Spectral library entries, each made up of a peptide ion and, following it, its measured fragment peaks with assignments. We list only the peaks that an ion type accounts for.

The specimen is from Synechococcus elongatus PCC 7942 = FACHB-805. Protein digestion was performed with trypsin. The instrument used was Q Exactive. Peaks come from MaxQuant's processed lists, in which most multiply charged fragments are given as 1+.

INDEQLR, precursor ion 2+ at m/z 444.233
158.093	7	y1-NH3+
175.119	32	y1+
200.139	5	a2+
211.108	9	b2-NH3+
228.135	9	b2+
230.077	5	internal ND
271.176	7	y2-NH3+
288.203	12	y2+
373.135	4	internal DEQ
399.234	4	y3-NH3+
416.262	21	y3+
527.296	4	y4-H2O+
545.305	36	y4+
660.331	64	y5+
757.347	31	y6-NH3+
774.373	100	y6+
Confidence: 0.99

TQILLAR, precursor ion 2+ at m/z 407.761
158.092	8	y1-NH3+
175.119	31	y1+
199.181	12	internal IL-CO
202.119	5	a2+
212.103	7	b2-H2O+
227.175	12	internal IL
229.130	9	y2-NH3+
230.113	57	b2+
246.156	11	y2+
342.214	8	y3-NH3+
359.240	25	y3+
455.298	3	y4-NH3+
472.325	64	y4+
585.408	100	y5+
696.439	15	y6-NH3+
Confidence: 0.99

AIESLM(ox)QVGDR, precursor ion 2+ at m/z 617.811
157.134	100	a2+
175.119	24	y1+
185.128	39	b2+
189.087	12	internal ES-CO
217.082	5	internal ES
347.167	28	y3+
446.238	8	y4+
574.293	15	y5+
657.329	14	y6-CH4SO+
721.330	20	y6+
834.410	5	y7+
857.447	24	y8-CH4SO+
921.447	23	y8+
986.489	24	y9-CH4SO+
1050.481	15	y9+
Confidence: 0.99